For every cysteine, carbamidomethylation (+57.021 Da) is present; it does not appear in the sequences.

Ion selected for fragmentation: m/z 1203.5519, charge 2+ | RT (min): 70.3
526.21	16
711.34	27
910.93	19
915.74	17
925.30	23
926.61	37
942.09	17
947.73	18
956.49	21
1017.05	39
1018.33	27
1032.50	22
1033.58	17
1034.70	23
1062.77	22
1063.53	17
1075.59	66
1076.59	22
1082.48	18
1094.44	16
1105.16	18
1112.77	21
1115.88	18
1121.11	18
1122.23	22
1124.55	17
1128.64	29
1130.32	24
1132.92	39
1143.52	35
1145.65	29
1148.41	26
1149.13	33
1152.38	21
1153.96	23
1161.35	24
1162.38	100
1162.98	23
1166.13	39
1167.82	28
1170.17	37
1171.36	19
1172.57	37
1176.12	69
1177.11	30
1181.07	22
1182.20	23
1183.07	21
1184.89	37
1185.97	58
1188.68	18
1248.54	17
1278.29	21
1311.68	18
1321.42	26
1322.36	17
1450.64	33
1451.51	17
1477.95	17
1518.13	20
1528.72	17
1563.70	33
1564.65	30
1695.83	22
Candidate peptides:
1) SAGQLEQEIEDMGGHLNAYTSR, 90%
Mods: none; Monoisotopic mass: 2405.0918 Da; Explained intensity: 19%; Bonds covered: 7 of 21; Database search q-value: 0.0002; Neutral mass: 2405.089 Da; Order taken from the database: S1-A2, G3-E6, Q7-E8, E10-M12, G13-L16, N17-A18, Y19-R22
What each peak is:
ion	m/z
y4	526.21
y6	711.34
y16 2+	910.93
b9	956.49
y10	1075.59
y10 13C	1076.59
y20 2+	1124.55
y13	1450.64
y13 13C	1451.51
y14	1563.70
y14 13C	1564.65
b16	1695.83

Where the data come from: Digested with trypsin. The peptide ions were fragmented by CID. Fragment tolerance: 0.5 m/z.